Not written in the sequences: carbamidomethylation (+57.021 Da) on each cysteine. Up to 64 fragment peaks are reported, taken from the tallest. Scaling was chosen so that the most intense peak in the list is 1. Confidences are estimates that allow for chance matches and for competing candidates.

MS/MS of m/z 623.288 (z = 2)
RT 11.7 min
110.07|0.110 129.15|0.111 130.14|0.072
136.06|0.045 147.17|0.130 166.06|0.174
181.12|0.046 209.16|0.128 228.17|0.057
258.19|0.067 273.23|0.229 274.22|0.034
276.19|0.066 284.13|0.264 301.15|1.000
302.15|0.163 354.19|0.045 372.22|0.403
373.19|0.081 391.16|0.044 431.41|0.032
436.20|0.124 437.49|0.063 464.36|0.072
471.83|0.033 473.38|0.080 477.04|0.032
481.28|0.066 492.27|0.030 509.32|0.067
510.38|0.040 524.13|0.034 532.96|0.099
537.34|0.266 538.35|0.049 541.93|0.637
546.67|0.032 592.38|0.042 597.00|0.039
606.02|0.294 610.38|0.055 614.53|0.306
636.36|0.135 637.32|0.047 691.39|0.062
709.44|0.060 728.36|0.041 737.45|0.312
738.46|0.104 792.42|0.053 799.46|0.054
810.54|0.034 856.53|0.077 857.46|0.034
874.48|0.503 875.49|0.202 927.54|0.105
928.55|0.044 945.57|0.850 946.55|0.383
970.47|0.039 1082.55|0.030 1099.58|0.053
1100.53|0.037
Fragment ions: 147.17 is y1, 276.19 is y2, 436.20 is y3, 537.34 is y4, 636.36 is y5, 737.45 is y6, 874.48 is y7, 945.57 is y8, 473.38 is y8^2, 1082.55 is y9, 541.93 is y9^2, 301.15 is b2, 372.22 is b3, 509.32 is b4, 610.38 is b5, 709.44 is b6, 810.54 is b7, 970.47 is b8, 1099.58 is b9, 129.15 is y1-H2O, 258.19 is y2-H2O, 856.53 is y7-H2O, 927.54 is y8-H2O, 532.96 is y9-H2O^2, 284.13 is b2-NH3, 354.19 is b3-H2O, 492.27 is b4-NH3, 592.38 is b5-H2O, 691.39 is b6-H2O, 792.42 is b7-H2O, 273.23 is a2, 481.28 is a4, 614.53 is prec-H2O^2, 110.07 is H immonium, 373.19 is b3 isotope, 538.35 is y4 isotope, 637.32 is y5 isotope, 738.46 is y6 isotope, 875.49 is y7 isotope, 946.55 is y8 isotope, 1100.53 is b9 isotope
Sequence: YHAHTVTCEK, probability 99%
Modifications: only the fixed ones | Chemical formula: C53H80N16O17S | Intensity explained: 82% | Bond coverage: 9 of 9 | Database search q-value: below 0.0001 | Measured neutral mass: 1244.561 Da

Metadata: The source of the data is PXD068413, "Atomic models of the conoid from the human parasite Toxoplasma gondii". Sample source (organism): Toxoplasma gondii. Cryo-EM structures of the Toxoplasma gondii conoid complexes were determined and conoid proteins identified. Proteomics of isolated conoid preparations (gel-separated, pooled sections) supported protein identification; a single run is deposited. The protein sample was treated with trypsin for digestion. The instrument used was Orbitrap Eclipse. Fragments were measured at unit resolution, so match them within 0.5 m/z.